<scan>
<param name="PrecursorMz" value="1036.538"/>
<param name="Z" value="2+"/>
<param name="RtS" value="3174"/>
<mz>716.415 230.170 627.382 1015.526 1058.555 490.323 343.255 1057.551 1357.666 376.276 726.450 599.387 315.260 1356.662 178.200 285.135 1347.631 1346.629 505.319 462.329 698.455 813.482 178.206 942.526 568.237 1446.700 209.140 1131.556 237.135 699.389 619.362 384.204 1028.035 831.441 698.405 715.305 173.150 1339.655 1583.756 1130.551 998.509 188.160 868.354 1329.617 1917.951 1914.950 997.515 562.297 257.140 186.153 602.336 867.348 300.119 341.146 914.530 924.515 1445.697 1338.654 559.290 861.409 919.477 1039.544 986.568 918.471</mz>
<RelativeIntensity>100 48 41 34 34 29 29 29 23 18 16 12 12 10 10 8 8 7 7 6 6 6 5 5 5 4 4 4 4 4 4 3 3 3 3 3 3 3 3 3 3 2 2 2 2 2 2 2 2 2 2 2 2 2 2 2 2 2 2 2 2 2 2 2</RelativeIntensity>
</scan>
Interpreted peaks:
HV-CO internal	209.14
whole tag	230.17
HV internal	237.14
FH-CO internal	257.14
FH internal	285.14
DPS internal	300.12
a_1	315.26
PNE internal	341.15
b_1	343.26
y_1	376.28
FHV internal	384.20
a_2	462.33
b_2	490.32
y_2	505.32
a_3	599.39
y_3-NH3	602.34
y_3	619.36
b_3	627.38
y_4-H2O	698.41
a_4	698.46
y_4-NH3	699.39
y_4	716.42
b_4	726.45
b_5	813.48
y_5	831.44
a_6	914.53
y_6	918.47
y_6 13C	919.48
b_6-H2O	924.52
b_6	942.53
y_7-H2O	997.52
y_7-NH3	998.51
y_7	1015.53
p-NH3++	1028.04
b_7-H2O	1039.54
b_7	1057.55
b_7 13C	1058.56
y_8	1130.55
b_10-H2O	1338.65
b_10-H2O 13C	1339.66
y_10	1346.63
y_10 13C	1347.63
b_10	1356.66
y_11	1445.70
Best candidate: [+229.1629]-LFHVSEDPSDPNEK[+229.1629]
Posterior probability: 99%
Theoretical neutral mass: 2071.0628 Da
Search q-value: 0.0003
Source protein: Glycogen debranching enzyme (Agl, F8VPN4)
Position in protein: 1338-1351
Protein's organism: Mus musculus
Measured neutral mass: 2071.061 Da

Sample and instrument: Organism: Mus musculus. Conditions of this sample: run type: fraction series; material: liver; genotype: Hlcs floxed; time: 24 h fasted; tmt mix: eGFP-injected control and iCre-injected Hlcs liver knockout; fraction: 3. Digestion protease: trypsin. Spectra from Orbitrap Fusion Lumos, fragmentation method HCD.